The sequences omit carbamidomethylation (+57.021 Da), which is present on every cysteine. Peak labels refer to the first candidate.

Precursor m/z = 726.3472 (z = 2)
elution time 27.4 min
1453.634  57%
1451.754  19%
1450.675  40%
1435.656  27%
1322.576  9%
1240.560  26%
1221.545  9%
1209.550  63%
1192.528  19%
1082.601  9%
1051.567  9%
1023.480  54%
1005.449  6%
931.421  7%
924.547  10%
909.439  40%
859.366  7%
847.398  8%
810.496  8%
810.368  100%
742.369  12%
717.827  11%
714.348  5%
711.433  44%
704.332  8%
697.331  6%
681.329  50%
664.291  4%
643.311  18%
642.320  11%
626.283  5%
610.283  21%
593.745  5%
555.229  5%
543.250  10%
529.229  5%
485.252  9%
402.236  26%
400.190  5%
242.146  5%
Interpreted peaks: 610.283 (y5) | 681.329 (y6) | 810.368 (y7) | 909.439 (y8) | 1023.480 (y9) | 1209.550 (y10) | 543.250 (b4) | 642.320 (b5) | 1005.449 (b8) | 664.291 (y6-NH3) | 1192.528 (y10-NH3) | 717.827 (precursor-NH3++)
Potential peptides:
1. IEWNVEAYNGTR (0.99)
Mods: none
Calculated mass: 1450.6841 Da
Precursor mass error: -2.9 ppm
From protein: Uncharacterized protein (PDIGIT_LOCUS6536, A0A9W4UC53)
Location: 261-272
Taxon: Periconia digitata
Order not shown by the fragments: I1-E2, N9-R12

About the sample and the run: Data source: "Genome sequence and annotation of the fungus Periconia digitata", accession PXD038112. Origin (species): Periconia digitata. Experimental condition: strain: Y3 (CNCM I-4278); material: mycelium. Peptides were generated by digestion with trypsin. Acquisition was done on timsTOF Pro.